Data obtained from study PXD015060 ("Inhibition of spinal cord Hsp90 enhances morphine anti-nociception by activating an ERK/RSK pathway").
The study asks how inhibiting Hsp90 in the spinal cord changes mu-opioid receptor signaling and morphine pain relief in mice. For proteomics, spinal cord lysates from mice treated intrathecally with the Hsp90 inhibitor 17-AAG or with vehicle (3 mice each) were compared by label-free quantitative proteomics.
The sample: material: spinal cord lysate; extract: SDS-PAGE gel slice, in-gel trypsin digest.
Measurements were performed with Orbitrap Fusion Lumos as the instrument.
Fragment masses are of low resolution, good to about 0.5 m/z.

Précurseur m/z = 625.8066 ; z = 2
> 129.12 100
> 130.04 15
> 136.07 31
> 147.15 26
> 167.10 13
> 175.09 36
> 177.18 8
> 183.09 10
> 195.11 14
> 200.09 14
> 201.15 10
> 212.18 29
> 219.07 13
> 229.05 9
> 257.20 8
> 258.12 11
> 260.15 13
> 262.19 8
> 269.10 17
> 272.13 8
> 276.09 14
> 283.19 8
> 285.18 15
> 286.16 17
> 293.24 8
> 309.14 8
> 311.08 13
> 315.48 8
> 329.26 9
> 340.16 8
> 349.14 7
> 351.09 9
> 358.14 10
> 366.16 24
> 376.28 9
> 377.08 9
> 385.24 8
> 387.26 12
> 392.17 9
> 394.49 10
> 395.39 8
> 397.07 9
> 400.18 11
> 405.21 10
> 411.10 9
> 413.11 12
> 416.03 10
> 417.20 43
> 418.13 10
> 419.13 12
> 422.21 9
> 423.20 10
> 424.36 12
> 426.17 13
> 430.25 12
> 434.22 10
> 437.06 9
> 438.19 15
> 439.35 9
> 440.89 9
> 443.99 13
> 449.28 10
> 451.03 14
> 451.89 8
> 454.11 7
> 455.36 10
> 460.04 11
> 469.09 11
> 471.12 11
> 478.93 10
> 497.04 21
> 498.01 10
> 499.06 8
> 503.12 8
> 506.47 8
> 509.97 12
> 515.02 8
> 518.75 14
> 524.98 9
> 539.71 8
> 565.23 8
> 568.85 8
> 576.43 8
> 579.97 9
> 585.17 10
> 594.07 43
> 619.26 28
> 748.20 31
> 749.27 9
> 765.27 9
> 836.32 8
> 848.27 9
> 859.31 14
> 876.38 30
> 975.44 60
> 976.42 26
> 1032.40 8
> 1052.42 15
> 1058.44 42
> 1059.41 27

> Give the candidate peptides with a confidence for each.
KM[Oxidation]VQESDLER (prob. 99%)

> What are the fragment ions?
  975.44 y8
  417.20 y3
  1058.44 b9-H2O
  175.09 y1
  748.20 y6
  876.38 y7
  619.26 y5
  976.42 y8 iso1
  286.16 y2-H2O
  276.09 b2
  859.31 y7-NH3
  258.12 b2-H2O
  400.18 y3-NH3
  418.13 y3 iso1
  358.14 b3-NH3
  749.27 y6 iso1
  503.12 b4

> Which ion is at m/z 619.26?
Peak m/z 619.26 -> y5: the last 5 residues (SDLER), charge 1+.

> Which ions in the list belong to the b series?
b2 and b4.